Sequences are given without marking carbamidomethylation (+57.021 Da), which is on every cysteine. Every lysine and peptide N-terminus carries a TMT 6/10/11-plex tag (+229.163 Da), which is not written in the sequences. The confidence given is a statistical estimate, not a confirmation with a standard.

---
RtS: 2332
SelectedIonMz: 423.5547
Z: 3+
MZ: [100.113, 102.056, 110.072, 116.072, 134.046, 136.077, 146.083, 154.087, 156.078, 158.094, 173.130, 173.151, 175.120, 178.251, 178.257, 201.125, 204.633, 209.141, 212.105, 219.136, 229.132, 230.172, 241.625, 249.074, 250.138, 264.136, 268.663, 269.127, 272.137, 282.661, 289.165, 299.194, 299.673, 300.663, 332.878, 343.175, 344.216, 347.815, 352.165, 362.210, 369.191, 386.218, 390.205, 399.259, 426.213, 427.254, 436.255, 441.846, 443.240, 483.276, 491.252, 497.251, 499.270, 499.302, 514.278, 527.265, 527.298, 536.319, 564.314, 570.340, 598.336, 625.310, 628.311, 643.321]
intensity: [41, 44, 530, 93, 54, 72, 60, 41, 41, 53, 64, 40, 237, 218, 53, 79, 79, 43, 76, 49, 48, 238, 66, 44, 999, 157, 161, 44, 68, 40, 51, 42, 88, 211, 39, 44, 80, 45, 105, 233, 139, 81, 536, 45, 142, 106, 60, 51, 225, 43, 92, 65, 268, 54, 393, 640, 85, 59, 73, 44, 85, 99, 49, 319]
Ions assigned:
* 102.06 = imm E
* 110.07 = imm H
* 158.09 = y1-NH3
* 175.12 = y1
* 212.11 = int PN
* 230.17 = tag ion
* 264.14 = b2++
* 269.13 = int GPN
* 272.14 = y2-NH3
* 289.17 = y2
* 362.21 = a1
* 369.19 = y3-NH3
* 386.22 = y3
* 390.21 = b1
* 426.21 = y4-NH3
* 443.24 = y4
* 497.25 = y5-NH3
* 499.27 = a2
* 514.28 = y5
* 527.27 = b2
* 598.34 = a3
* 625.31 = y6-H2O
* 643.32 = y6
Peptide: CHVEAGPNR
Confidence in the match: 99%
Molecular formula: C49[13C]4H86N17[15N]O16S; Mass error: +10.1 ppm; Matched intensity: 55%; Protein match: Radical SAM domain protein (Dhaf_3861, B8FS89); Stretches of unproven order: none

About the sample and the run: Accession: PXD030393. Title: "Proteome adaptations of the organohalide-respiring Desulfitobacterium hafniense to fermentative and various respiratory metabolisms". Taxonomy: Desulfitobacterium hafniense DCB-2. Recorded for this sample: strain: DCB-2; material: cells; extract: OFF-Gel peptide fraction; fraction: 09. Enzyme used for proteolysis: trypsin. Spectra were acquired by HCD fragmentation; the instrument was Orbitrap Fusion Lumos.